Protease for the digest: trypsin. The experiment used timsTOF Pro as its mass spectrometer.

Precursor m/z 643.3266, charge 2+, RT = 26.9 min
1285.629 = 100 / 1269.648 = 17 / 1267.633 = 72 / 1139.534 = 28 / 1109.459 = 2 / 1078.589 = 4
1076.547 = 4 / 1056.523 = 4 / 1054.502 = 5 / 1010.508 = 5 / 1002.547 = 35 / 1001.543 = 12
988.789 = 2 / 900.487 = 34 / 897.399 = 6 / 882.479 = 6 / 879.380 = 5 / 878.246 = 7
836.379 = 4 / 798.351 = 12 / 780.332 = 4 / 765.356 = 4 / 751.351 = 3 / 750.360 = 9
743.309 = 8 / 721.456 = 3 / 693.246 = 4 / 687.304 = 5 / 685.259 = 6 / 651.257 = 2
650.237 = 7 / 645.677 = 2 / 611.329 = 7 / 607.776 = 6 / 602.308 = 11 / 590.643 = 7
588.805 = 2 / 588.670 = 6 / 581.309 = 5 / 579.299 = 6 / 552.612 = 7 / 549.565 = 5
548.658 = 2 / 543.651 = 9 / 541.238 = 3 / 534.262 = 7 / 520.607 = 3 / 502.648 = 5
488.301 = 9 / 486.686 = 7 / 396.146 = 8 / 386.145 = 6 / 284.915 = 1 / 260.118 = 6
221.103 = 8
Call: M[Oxidation]HTPSDIVLEK, probability 99%
Modifications: oxidation on M1; Error: +0.2 ppm; Share of listed intensity explained: 43%; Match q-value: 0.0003; Observed mass: 1284.639 Da
Peak annotations:
b2-CH4SO	221.103
b3	386.145
y4	488.301
b6	685.259
b7-H2O	780.332
b7	798.351
b8-H2O	879.380
y8-H2O	882.479
b8	897.399
y8	900.487
y9	1001.543
b9	1010.508
b10	1139.534
p	1285.629